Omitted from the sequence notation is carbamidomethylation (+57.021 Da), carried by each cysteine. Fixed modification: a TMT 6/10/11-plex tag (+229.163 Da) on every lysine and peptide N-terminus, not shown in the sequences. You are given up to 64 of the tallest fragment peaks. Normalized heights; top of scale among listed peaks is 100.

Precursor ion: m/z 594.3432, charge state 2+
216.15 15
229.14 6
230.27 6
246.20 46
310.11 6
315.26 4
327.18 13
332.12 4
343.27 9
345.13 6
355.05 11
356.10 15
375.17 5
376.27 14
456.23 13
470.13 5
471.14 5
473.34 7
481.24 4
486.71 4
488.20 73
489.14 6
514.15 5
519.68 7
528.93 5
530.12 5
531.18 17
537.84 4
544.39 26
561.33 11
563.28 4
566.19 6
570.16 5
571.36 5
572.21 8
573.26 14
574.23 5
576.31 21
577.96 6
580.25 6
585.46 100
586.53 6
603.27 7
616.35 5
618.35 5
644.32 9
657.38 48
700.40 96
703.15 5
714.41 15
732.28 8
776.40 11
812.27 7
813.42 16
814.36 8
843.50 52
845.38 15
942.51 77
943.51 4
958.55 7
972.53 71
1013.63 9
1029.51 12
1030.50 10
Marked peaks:
y2 +AR	246.20
y3 +E	375.17
y4 +L	488.20
y5 +D	603.27
y6 +E	732.28
y7 +I	845.38
b1 +L	343.27
b2 +I	456.23
b4 +ED	700.40
b5 +L	813.42
b6 +E	942.51
b7 +A	1013.63
y2-NH3	229.14
a1	315.26
precursor-H2O 2+	585.46
y4 isotope	489.14
b5 isotope	814.36
b6 isotope	943.51
First choice: LIEDLEAR
Match confidence: 99%
Mods: only the fixed ones
Chemical formula: C49[13C]4H91N12[15N]O17
Calculated mass: 1186.6760 Da
Matched intensity: 48%
Bond coverage: 7 of 7
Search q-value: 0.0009
Measured neutral mass: 1186.672 Da
Order taken from the database: none

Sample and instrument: The sample is from Rattus norvegicus. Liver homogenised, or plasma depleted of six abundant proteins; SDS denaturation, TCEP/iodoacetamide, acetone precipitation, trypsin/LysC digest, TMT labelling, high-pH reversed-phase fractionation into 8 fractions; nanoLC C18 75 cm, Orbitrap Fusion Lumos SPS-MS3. Cleavage enzyme: trypsin. Precursors were fragmented using CID; instrument: Orbitrap Fusion Lumos. Low-resolution MS/MS; allow 0.5 m/z on fragment masses.